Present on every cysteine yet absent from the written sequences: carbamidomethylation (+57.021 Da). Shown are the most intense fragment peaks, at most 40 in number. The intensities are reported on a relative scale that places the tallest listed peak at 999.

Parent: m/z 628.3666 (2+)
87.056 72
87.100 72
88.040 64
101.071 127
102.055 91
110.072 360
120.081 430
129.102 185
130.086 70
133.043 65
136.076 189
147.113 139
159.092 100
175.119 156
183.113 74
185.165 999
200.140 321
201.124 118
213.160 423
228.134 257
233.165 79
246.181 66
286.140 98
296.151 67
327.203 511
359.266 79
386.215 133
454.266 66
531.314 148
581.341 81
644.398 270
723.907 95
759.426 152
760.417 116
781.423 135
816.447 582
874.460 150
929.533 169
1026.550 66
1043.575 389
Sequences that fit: {"VINLGN(+0.98)LGDIVK": "99%"}
Explained intensity: 65%
Cleavages seen: 9 of 11
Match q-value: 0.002
Organism: Cupriavidus necator
Precursor neutral mass: 1254.719 Da
Order not shown by the fragments: V1-I2, G8-D9
Ions assigned:
87.056 72 "Imm-N"
87.100 72 "?"
88.040 64 "Imm-D"
101.071 127 "?"
102.055 91 "?"
110.072 360 "?"
120.081 430 "?"
129.102 185 "y1-H2O"
130.086 70 "y1-NH3"
133.043 65 "?"
136.076 189 "?"
147.113 139 "y1"
159.092 100 "?"
175.119 156 "?"
183.113 74 "?"
185.165 999 "a2"
200.140 321 "int. IN-CO"
201.124 118 "?"
213.160 423 "b2"
228.134 257 "int. IN"
233.165 79 "?"
246.181 66 "y2"
286.140 98 "int. LGN(+0.98)"
296.151 67 "?"
327.203 511 "b3"
359.266 79 "y3"
386.215 133 "?"
454.266 66 "?"
531.314 148 "y5"
581.341 81 "?"
644.398 270 "y6"
723.907 95 "?"
759.426 152 "y7"
760.417 116 "?"
781.423 135 "?"
816.447 582 "y8"
874.460 150 "?"
929.533 169 "y9"
1026.550 66 "y10-NH3"
1043.575 389 "y10"

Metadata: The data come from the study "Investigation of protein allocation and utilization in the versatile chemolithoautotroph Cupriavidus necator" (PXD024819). The sample was prepared from Cupriavidus necator H16. Conditions of this sample: strain: H16 (DSM 428); genome: GCA_000009285.2; material: whole cells; setting: chemostat steady state; medium: minimal medium, ammonium limitation (fructose carbon source); dilution rate: 0.20 per hour. Protein digestion was performed with trypsin. Instrument: Q Exactive HF (fragmentation by HCD).